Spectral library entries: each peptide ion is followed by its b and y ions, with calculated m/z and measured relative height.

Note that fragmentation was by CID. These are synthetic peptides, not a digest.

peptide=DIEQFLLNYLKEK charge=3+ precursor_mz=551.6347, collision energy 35
202.6288: I = 6 y3²⁺
340.7025: I = 3 y5²⁺
397.7240: I = 3 y6²⁺
510.8080: I = 3 y8²⁺
584.3422: I = 18 y9²⁺
648.3715: I = 42 y10²⁺
689.3743: I = 1 b11²⁺
712.8928: I = 100 y11²⁺
746.3719: I = 2 b6
753.8956: I = 1 b12²⁺
769.4349: I = 2 y12²⁺
794.4407: I = 3 y6
859.4560: I = 1 b7
907.5247: I = 2 y7
973.4989: I = 1 b8
1020.6088: I = 1 y8
1136.5623: I = 1 b9
1167.6772: I = 1 y9
1249.6464: I = 1 b10
1295.7358: I = 1 y10

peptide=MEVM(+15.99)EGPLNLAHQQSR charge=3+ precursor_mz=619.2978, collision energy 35
175.1190: I = 1 y1
261.0904: I = 18 b2
262.1510: I = 3 y2
328.1672: I = 2 y5²⁺
360.1588: I = 8 b3
363.6857: I = 1 y6²⁺
390.2096: I = 1 y3
420.2278: I = 2 y7²⁺
477.2492: I = 4 y8²⁺
507.1942: I = 5 b4
518.2681: I = 4 y4
582.3176: I = 15 y10²⁺
610.8284: I = 53 y11²⁺
636.2368: I = 4 b5
655.3270: I = 6 y5
669.8127: I = 2 b12²⁺
675.3497: I = 46 y12²⁺
693.2582: I = 2 b6
726.3641: I = 4 y6
733.8420: I = 1 b13²⁺
748.8674: I = 79 y13²⁺
790.3110: I = 3 b7
797.8713: I = 1 b14²⁺
798.4016: I = 100 y14²⁺
839.4482: I = 1 y7
841.3873: I = 1 b15²⁺
862.9229: I = 21 y15²⁺
903.3951: I = 1 b8
953.4911: I = 1 y8
1017.4380: I = 1 b9
1066.5752: I = 1 y9
1130.5221: I = 1 b10
1163.6279: I = 1 y10
1201.5592: I = 1 b11
1220.6494: I = 1 y11
1349.6920: I = 1 y12

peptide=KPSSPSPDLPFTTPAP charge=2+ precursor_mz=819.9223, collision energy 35
284.1605: I = 26 y3
313.1870: I = 1 b3
385.2082: I = 8 y4
400.2191: I = 3 b4
455.2375: I = 1 b9²⁺
486.2558: I = 3 y5
497.2718: I = 1 b5
577.2980: I = 2 b11²⁺
584.3038: I = 7 b6
633.3243: I = 2 y6
678.3457: I = 13 b13²⁺
681.3566: I = 3 b7
726.8721: I = 10 b14²⁺
730.3770: I = 55 y7
762.3907: I = 100 b15²⁺
796.3835: I = 12 b8
843.4611: I = 8 y8
909.4677: I = 67 b9
958.4880: I = 2 y9
1006.5204: I = 4 b10
1055.5408: I = 10 y10
1142.5729: I = 1 y11
1153.5887: I = 16 b11
1239.6256: I = 4 y12
1254.6365: I = 15 b12
1326.6576: I = 1 y13
1355.6842: I = 86 b13
1413.6897: I = 2 y14
1452.7369: I = 1 b14
1510.7424: I = 1 y15
1523.7740: I = 3 b15

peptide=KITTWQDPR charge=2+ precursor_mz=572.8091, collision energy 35
175.1190: I = 3 y1
242.1863: I = 1 b2
258.1323: I = 1 y4²⁺
272.1717: I = 73 y2
343.2340: I = 1 b3
351.1719: I = 1 y5²⁺
387.1987: I = 1 y3
437.2269: I = 1 b7²⁺
444.2816: I = 1 b4
452.2196: I = 1 y7²⁺
485.7533: I = 1 b8²⁺
508.7616: I = 1 y8²⁺
515.2573: I = 1 y4
630.3610: I = 1 b5
701.3365: I = 1 y5
758.4196: I = 1 b6
802.3842: I = 1 y6
873.4465: I = 100 b7
903.4319: I = 4 y7
970.4993: I = 1 b8
1016.5160: I = 3 y8

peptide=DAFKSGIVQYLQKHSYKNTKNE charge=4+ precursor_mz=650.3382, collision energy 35
187.0713: I = 1 b2
245.1328: I = 5 y6³⁺
246.1266: I = 1 y4²⁺
262.1034: I = 6 y2
275.1370: I = 1 b5²⁺
303.1481: I = 1 y5²⁺
334.1397: I = 1 b3
360.1898: I = 1 b7²⁺
367.1956: I = 2 y6²⁺
374.1842: I = 1 y9³⁺
390.1983: I = 3 y3
409.7240: I = 2 b8²⁺
448.7273: I = 3 y7²⁺
459.5688: I = 2 y11³⁺
462.2347: I = 3 b4
473.7533: I = 5 b9²⁺
491.2460: I = 2 y4
492.2433: I = 8 y8²⁺
493.6049: I = 2 b13³⁺
497.2634: I = 4 y12³⁺
539.2912: I = 3 b14³⁺
549.2667: I = 3 b5
551.6179: I = 12 y13³⁺
555.2849: I = 5 b10²⁺
560.7727: I = 11 y9²⁺
568.3019: I = 8 b15³⁺
594.3041: I = 14 y14³⁺
605.2889: I = 16 y5
606.2882: I = 10 b6
611.8270: I = 5 b11²⁺
622.6563: I = 20 b16³⁺
624.8202: I = 6 y10²⁺
627.3269: I = 18 y15³⁺
665.0215: I = 1 y16³⁺
665.3547: I = 6 b17³⁺
684.0287: I = 6 y17³⁺
688.8495: I = 11 y11²⁺
703.3690: I = 5 b18³⁺
713.0394: I = 28 y18³⁺
719.3723: I = 29 b7
733.3839: I = 4 y6
737.0515: I = 17 b19³⁺
779.7499: I = 100 b20³⁺
804.7605: I = 23 y20³⁺
808.4332: I = 4 b14²⁺
817.7642: I = 19 b21³⁺
818.4407: I = 33 b8
826.9232: I = 64 y13²⁺
851.9492: I = 6 b15²⁺
890.9525: I = 24 y14²⁺
896.4472: I = 5 y7
933.4809: I = 3 b16²⁺
940.4867: I = 6 y15²⁺
946.4993: I = 8 b9
983.4792: I = 5 y8
997.5283: I = 2 b17²⁺
1025.5394: I = 1 y17²⁺
1054.5498: I = 1 b18²⁺
1105.0736: I = 1 b19²⁺
1109.5626: I = 2 b10
1120.5382: I = 3 y9
1222.6466: I = 1 b11
1248.6332: I = 1 y10
1350.7052: I = 1 b12
1376.6917: I = 1 y11
1478.8002: I = 1 b13
1702.8911: I = 1 b15

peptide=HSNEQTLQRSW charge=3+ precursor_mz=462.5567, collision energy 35
170.0742: I = 1 b3²⁺
205.0972: I = 13 y1
225.0982: I = 1 b2
234.5955: I = 1 b4²⁺
288.6481: I = 4 y4²⁺
292.1292: I = 8 y2
298.6248: I = 7 b5²⁺
339.1411: I = 2 b3
345.1901: I = 16 y5²⁺
349.1486: I = 27 b6²⁺
395.7140: I = 16 y6²⁺
405.6907: I = 35 b7²⁺
448.2303: I = 37 y3
468.1837: I = 5 b4
469.7200: I = 4 b8²⁺
524.2645: I = 2 y8²⁺
547.7705: I = 18 b9²⁺
576.2889: I = 100 y4
581.2860: I = 7 y9²⁺
591.2865: I = 33 b10²⁺
596.2423: I = 11 b5
689.3729: I = 15 y5
697.2900: I = 18 b6
790.4206: I = 8 y6
810.3741: I = 2 b7
1047.5217: I = 1 y8

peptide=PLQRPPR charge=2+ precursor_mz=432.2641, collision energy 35
175.1190: I = 5 y1
211.1441: I = 3 b2
248.1555: I = 2 b4²⁺
263.1664: I = 1 y4²⁺
272.1717: I = 1 y2
296.6819: I = 100 b5²⁺
327.1957: I = 2 y5²⁺
339.2027: I = 2 b3
345.2083: I = 1 b6²⁺
369.2245: I = 12 y3
383.7378: I = 4 y6²⁺
495.3038: I = 11 b4
525.3256: I = 2 y4
592.3566: I = 1 b5
653.3842: I = 2 y5
689.4093: I = 1 b6
766.4683: I = 1 y6

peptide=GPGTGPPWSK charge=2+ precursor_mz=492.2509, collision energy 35
147.1128: I = 7 y1
155.0815: I = 9 b2
212.1030: I = 9 b3
234.1448: I = 12 y2
313.1506: I = 27 b4
336.1792: I = 3 y6²⁺
370.1721: I = 30 b5
386.7030: I = 3 y7²⁺
415.2138: I = 8 y8²⁺
420.2242: I = 11 y3
463.7402: I = 49 y9²⁺
467.2249: I = 5 b6
517.2769: I = 10 y4
564.2776: I = 4 b7
614.3297: I = 87 y5
671.3511: I = 100 y6
750.3569: I = 11 b8
772.3988: I = 22 y7
829.4203: I = 39 y8
837.3890: I = 18 b9

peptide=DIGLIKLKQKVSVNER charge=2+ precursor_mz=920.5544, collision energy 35
286.1397: I = 6 b3
304.1616: I = 1 y2
399.2238: I = 12 b4
418.2045: I = 5 y3
441.2946: I = 1 b8²⁺
480.2671: I = 1 y8²⁺
505.3239: I = 1 b9²⁺
512.3079: I = 10 b5
517.2729: I = 4 y4
544.3146: I = 1 y9²⁺
569.3713: I = 1 b10²⁺
600.8566: I = 2 y10²⁺
604.3049: I = 27 y5
640.4028: I = 3 b6
662.4216: I = 2 b12²⁺
664.9041: I = 21 y11²⁺
703.3734: I = 23 y6
721.4461: I = 8 y12²⁺
753.4869: I = 25 b7
777.9882: I = 5 y13²⁺
806.4988: I = 24 y14²⁺
831.4683: I = 26 y7
833.4985: I = 4 b15²⁺
863.0409: I = 100 y15²⁺
881.5818: I = 15 b8
959.5269: I = 42 y8
1009.6404: I = 6 b9
1087.6218: I = 50 y9
1137.7354: I = 8 b10
1200.7059: I = 41 y10
1236.8038: I = 13 b11
1323.8358: I = 2 b12
1328.8009: I = 25 y11
1422.9043: I = 4 b13
1441.8849: I = 7 y12
1536.9471: I = 1 b14
1554.9690: I = 1 y13
1611.9905: I = 1 y14
1665.9897: I = 6 b15